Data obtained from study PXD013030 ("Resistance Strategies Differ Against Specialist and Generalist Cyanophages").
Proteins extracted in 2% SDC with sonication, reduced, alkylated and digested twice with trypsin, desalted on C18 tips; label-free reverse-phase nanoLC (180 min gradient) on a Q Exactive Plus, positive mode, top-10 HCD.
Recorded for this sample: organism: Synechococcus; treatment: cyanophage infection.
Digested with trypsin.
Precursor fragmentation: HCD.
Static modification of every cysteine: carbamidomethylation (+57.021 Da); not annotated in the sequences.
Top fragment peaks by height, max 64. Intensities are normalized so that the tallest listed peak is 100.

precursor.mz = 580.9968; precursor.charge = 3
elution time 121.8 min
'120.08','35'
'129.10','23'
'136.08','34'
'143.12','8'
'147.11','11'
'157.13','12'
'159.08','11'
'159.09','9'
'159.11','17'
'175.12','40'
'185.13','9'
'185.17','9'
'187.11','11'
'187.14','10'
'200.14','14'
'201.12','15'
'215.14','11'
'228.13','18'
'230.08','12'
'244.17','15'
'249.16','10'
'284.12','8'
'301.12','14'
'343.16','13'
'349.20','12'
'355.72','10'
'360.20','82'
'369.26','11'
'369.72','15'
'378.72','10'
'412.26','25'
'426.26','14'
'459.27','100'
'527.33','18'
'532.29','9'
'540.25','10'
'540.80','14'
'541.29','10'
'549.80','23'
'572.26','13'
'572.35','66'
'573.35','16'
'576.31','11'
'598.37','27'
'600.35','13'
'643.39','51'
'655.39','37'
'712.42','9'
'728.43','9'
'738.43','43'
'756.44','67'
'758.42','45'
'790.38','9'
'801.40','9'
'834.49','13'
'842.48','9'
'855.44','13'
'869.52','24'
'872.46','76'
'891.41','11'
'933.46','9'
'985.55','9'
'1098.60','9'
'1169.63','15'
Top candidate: RVIGTAGTLNDALVGQR
Reliability: confident
Mass error: +2.5 ppm
Intensity explained: 73%
Bond coverage: 12 of 16
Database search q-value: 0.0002
Peaks accounted for:
120.08: b2-NH3++
157.13: internal AL-CO
159.08: internal GT
175.12: y1+
185.13: internal AL
187.14: internal TL-CO
200.14: internal LN-CO
215.14: internal TL
228.13: internal LN
230.08: internal ND
301.12: internal NDA
343.16: internal LND
360.20: y3+
369.26: b3+
369.72: b8-H2O++
378.72: b8++
426.26: b9-H2O++
459.27: y4+
527.33: b5+
540.80: b11-H2O++
549.80: b11++
572.35: y5+
576.31: b12-H2O++
598.37: b6+
643.39: y6+
655.39: b7+
738.43: b8-H2O+
756.44: b8+
758.42: y7+
855.44: y8-NH3+
869.52: b9+
872.46: y8+
985.55: y9+
1098.60: b11+
1169.63: b12+